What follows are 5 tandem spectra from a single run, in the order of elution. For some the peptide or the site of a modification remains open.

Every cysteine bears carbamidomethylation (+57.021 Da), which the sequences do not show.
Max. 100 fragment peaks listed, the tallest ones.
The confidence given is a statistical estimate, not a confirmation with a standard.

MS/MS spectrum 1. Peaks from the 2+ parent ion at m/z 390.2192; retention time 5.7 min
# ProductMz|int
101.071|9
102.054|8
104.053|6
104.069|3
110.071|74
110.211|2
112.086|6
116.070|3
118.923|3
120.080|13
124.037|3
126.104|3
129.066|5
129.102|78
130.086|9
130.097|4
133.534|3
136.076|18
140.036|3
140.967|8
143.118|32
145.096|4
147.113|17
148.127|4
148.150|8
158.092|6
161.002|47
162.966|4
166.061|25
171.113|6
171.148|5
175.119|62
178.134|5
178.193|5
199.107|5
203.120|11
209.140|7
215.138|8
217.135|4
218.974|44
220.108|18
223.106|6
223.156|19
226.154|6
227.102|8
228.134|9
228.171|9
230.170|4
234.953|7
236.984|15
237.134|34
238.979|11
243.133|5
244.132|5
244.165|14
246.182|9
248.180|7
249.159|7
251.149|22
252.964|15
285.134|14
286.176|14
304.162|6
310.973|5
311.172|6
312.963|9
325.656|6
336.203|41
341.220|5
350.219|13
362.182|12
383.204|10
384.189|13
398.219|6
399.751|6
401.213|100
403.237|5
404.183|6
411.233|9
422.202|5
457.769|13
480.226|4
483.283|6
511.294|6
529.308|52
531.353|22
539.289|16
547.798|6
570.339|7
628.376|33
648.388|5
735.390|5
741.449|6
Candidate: unknown

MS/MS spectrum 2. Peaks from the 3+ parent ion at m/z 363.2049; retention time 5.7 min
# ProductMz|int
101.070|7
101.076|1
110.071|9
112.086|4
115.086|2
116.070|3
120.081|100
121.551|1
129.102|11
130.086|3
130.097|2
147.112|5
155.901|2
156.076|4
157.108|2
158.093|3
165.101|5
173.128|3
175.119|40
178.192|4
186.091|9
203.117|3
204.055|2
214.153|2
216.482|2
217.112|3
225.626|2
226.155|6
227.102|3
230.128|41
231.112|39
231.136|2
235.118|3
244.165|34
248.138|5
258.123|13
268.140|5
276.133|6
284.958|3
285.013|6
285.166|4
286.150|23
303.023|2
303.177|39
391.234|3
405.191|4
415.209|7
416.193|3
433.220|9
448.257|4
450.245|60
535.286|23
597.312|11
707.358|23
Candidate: none found

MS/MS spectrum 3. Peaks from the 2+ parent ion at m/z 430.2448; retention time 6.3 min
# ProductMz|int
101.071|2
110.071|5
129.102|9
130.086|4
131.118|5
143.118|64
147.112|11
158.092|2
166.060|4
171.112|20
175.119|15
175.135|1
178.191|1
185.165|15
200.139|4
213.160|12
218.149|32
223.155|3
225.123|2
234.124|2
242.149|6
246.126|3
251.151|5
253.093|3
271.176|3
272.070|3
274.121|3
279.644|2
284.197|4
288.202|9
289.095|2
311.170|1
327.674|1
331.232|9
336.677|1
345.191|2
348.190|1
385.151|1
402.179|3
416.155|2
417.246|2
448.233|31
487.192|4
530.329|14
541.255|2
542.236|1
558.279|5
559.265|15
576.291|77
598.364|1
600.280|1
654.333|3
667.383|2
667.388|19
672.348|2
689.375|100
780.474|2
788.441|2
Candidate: AVIQCLR
Match confidence: 0.95
Elemental formula: C36H66N12O10S
Annotation: 101.071 is imm Q, 143.118 is a2, 158.092 is y1-NH3, 171.112 is b2, 175.119 is y1, 185.165 is internal VI-CO, 213.160 is internal VI, 242.149 is internal IQ, 246.126 is internal CL-CO, 271.176 is y2-NH3, 274.121 is internal CL, 284.197 is b3, 288.202 is y2, 289.095 is internal QC, 336.677 is y5-NH3++, 345.191 is y5++, 402.179 is internal IQC, 448.233 is y3, 558.279 is y4-H2O, 559.265 is y4-NH3, 576.291 is y4, 672.348 is y5-NH3, 689.375 is y5, 788.441 is y6

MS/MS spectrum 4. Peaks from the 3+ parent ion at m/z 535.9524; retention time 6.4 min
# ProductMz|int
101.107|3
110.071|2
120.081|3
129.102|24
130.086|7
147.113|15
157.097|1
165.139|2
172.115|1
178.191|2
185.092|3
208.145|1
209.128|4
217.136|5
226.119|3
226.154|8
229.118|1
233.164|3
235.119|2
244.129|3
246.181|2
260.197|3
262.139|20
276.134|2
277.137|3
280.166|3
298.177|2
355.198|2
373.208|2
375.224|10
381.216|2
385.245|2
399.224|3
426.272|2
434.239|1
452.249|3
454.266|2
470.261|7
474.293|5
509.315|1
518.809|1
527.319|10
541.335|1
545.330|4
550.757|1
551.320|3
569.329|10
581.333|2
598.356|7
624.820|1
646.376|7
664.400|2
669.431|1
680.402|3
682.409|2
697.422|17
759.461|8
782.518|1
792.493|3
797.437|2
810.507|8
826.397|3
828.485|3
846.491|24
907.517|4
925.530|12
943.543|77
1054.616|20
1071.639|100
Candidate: unidentified

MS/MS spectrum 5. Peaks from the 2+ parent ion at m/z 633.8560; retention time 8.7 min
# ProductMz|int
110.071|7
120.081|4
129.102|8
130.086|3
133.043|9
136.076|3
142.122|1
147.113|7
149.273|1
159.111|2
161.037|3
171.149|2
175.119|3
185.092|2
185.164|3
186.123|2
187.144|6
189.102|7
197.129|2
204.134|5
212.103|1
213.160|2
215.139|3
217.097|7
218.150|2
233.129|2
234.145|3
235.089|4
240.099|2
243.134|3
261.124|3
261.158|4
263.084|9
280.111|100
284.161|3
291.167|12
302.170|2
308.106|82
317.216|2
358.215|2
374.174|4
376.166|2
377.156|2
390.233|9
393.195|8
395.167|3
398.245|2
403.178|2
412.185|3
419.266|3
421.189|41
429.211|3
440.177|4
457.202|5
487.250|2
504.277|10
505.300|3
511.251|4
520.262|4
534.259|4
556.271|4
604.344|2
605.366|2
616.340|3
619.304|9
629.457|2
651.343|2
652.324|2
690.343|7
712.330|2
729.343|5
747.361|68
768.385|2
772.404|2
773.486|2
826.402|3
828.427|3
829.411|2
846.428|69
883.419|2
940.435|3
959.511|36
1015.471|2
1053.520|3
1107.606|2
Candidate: no confident match

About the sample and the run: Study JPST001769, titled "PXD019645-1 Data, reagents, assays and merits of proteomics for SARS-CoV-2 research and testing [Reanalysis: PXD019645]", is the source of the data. Protease used: trypsin. Tandem mass spectra were obtained on Orbitrap Fusion Lumos.